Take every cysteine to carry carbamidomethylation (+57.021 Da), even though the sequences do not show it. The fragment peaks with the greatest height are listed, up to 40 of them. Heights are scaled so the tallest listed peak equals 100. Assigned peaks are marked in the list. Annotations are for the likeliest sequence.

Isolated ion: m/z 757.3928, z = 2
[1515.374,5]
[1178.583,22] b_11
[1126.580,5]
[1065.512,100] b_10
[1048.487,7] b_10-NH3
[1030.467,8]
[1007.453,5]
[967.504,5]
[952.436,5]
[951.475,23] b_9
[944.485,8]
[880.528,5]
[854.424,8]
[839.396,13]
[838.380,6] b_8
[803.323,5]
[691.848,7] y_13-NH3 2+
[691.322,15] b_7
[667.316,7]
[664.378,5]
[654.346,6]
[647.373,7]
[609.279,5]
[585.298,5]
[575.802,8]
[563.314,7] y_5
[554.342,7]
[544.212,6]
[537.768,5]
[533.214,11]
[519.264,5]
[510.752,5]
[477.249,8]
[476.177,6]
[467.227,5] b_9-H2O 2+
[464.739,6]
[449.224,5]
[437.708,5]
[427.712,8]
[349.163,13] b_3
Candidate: NPHPSSAFLNLIGF, very likely
Mods: none | Error: -1.0 ppm | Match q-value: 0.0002 | Protein match: Biliverdin reductase A (BLVRA, P53004) | Neutral mass: 1512.771 Da | Specificity: one end was not made by the enzyme | Residues the ladder does not order: N1-H3, P4-A7, I12-F14

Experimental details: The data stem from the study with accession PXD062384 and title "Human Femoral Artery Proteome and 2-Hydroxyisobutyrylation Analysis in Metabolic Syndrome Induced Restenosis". The sample comes from Homo sapiens. Enzymatic digestion was performed using trypsin. Run on timsTOF Pro. Where isotope peaks gave a fragment's charge, it was converted to its singly charged m/z.